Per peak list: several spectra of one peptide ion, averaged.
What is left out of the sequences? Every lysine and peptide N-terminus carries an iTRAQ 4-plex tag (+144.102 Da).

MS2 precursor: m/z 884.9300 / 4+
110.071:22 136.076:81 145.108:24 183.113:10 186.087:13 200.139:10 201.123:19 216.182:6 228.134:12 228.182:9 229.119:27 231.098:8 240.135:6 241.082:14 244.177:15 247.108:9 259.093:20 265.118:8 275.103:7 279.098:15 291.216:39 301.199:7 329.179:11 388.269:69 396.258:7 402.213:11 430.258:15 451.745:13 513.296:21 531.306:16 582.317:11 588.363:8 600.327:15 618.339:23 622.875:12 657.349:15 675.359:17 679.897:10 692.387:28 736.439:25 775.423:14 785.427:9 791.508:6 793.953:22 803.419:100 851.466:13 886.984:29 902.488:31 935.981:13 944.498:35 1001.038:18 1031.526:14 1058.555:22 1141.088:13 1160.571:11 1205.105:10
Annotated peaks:
291.216	y1 +K
388.269	y2 +P
791.508	y4 +MK
396.258	y4++
588.363	y7++ +RVE
785.427	y10++ +INS[Phospho]
935.981	y13++ +ADD
244.177	b1 +V
430.258	b2 +W
531.306	b3 +T
618.339	b4 +S
675.359	b5 +G
803.419	b6 +Q
902.488	b7 +V
1031.526	b8 +E
1160.571	b9 +E
622.875	y8-H3PO4++
679.897	y9-H3PO4++
736.439	y10-H3PO4++
793.953	y11-H3PO4++
851.466	y12-H3PO4++
886.984	y13-H3PO4++
944.498	y14-H3PO4++
1001.038	y15-H3PO4++
1058.555	y16-H3PO4++
513.296	b3-H2O
600.327	b4-H2O
657.349	b5-H2O
216.182	a1
775.423	a6
186.087	int. GQ
200.139	int. QV-CO
201.123	int. VE-CO
228.134	int. QV
229.119	int. VE
231.098	int. EE-CO
241.082	int. EE-H2O
259.093	int. EE
279.098	int. YD
136.076	imm. Y
145.108	intact tag
Call: VWTSGQVEEYDLDADDINS[Phospho]RVEMKPK (very strong, 99%)
PTMs: phosphorylation on S19
Elemental formula: C142[13C]9H239N37[15N]3O53PS
Calculated monoisotopic mass: 3535.6908 Da
Intensity explained: 83%
Backbone bonds with an ion: 15 of 25
Residues whose order the peaks leave open: Y10-D13, A14-D16, I17-S19, R20-E22, M23-K24

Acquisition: Biological source: Plasmodium falciparum. Fragment ions were generated by HCD.